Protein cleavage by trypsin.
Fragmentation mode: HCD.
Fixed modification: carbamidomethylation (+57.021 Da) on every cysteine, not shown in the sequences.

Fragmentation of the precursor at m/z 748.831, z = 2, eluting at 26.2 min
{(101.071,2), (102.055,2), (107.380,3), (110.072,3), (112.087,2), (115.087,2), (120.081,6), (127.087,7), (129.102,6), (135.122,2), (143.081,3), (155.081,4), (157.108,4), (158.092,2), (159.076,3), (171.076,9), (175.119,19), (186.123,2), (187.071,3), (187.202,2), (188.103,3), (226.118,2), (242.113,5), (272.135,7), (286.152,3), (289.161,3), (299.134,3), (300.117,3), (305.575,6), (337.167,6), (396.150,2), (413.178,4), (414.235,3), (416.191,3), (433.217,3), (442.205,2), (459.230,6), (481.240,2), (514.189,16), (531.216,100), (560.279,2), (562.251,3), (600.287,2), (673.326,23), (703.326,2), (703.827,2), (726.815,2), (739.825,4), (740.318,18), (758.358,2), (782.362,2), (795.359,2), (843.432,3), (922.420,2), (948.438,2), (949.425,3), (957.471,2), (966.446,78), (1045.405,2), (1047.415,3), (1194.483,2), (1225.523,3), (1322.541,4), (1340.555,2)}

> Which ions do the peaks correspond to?
175.12 y1 +R; 782.36 y6; 966.45 y8 +PS; 1225.52 y11 +SGD; 1340.56 y12 +D; 272.14 b2 +RD; 416.19 b4 +SG; 531.22 b5 +D; 1047.42 b10; 1194.48 b11 +F; 1322.54 b12 +Q; 157.11 y1-H2O; 158.09 y1-NH3; 286.15 y2-NH3; 433.22 y3-NH3; 948.44 y8-H2O; 949.43 y8-NH3; 514.19 b5-NH3; 739.83 prec-H2O++; 740.32 prec-NH3++; 300.12 internal DPS; 101.07 imm. Q; 112.09 imm. R-NH3; 120.08 imm. F

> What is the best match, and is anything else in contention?
1. RDSGDPSTCAFQR: 99%

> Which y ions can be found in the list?
y1, y6, y8, y11 and y12.

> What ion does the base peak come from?
The signal at m/z 531.216 is annotated b5: the first 5 residues (RDSGD), charge 1+.